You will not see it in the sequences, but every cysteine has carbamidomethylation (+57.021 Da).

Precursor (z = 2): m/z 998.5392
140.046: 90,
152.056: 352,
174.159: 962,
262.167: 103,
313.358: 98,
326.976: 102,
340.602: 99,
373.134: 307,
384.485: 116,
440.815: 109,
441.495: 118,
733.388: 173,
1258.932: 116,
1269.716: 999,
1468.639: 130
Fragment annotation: y8 733.388, y13 1269.716, b3 373.134
Hits:
1. EDQIQLPQIVVVGSQSAGK 0.60
Observed mass: 1995.064 Da

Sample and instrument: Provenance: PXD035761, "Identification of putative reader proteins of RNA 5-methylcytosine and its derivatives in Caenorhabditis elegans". The sample derives from Caenorhabditis elegans. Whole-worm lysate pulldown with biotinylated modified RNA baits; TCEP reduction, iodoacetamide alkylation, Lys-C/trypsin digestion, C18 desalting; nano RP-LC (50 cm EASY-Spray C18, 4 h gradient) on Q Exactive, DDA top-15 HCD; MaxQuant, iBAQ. The enzyme used for digestion was trypsin. Acquisition instrument: Q Exactive. Note that fragments of known charge are reported as if singly charged.